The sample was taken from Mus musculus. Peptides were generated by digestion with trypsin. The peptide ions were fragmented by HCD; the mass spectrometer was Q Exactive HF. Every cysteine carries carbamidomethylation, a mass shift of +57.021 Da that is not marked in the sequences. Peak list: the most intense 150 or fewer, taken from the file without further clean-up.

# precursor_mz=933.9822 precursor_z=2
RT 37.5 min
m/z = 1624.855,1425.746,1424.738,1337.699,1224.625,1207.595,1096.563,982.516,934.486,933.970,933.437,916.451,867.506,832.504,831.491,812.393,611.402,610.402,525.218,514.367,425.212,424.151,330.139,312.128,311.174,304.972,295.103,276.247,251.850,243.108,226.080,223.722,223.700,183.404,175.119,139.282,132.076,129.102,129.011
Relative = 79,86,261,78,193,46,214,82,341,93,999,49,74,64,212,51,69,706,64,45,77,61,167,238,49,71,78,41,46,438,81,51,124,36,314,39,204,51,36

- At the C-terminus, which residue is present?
  Residue: arginine (R).

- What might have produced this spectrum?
  NQSLSLQNDQEPPLKR
P(correct): 99%
Close rivals: none

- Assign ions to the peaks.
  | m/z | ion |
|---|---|
| 175.119 | y1 |
| 226.080 | b2-NH3 |
| 243.108 | b2 |
| 312.128 | b3-H2O |
| 330.139 | b3 |
| 425.212 | b4-H2O |
| 610.402 | y5 |
| 611.402 | y5 isotope |
| 867.506 | y7 |
| 982.516 | y8 |
| 1096.563 | y9 |
| 1207.595 | y10-NH3 |
| 1224.625 | y10 |
| 1337.699 | y11 |
| 1424.738 | y12 |
| 1425.746 | y12 isotope |
| 1624.855 | y14 |

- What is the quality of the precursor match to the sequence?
  Against the calculated m/z of 933.9870, the error is -5.2 ppm.

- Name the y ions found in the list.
  y1, y5, y7, y8, y9, y10, y11, y12 and y14.